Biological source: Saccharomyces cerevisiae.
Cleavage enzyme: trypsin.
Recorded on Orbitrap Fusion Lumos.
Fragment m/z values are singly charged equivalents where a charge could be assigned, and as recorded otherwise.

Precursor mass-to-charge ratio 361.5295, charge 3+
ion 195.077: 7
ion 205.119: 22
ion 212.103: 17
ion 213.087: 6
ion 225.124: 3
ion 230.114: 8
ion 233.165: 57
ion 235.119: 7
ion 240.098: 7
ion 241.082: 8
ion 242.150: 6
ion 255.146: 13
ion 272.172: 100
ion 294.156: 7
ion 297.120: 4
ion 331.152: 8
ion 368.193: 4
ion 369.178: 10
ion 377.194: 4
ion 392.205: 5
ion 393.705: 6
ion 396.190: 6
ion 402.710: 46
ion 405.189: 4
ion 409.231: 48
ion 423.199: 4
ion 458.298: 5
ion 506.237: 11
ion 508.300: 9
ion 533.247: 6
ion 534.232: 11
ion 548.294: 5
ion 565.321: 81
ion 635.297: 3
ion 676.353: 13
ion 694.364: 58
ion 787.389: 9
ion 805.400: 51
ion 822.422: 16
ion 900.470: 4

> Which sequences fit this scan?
{"FIQEGVHPR": "very strong, 99%"}

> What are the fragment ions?
205.119 is y_3^2+, 233.165 is a_2, 235.119 is internal HP, 242.150 is internal IQ, 255.146 is y_2-17, 272.172 is y_2, 294.156 is internal GVH, 392.205 is y_3-17, 402.710 is y_7-18^2+, 409.231 is y_3, 423.199 is internal EGVH, 508.300 is y_4, 548.294 is y_5-17, 565.321 is y_5, 676.353 is y_6-18, 694.364 is y_6, 805.400 is y_7-17, 822.422 is y_7

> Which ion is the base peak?
For m/z 272.172, the assignment is y_2: the last 2 residues (PR), charge 1+.

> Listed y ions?
y2, y3, y4, y5, y6 and y7.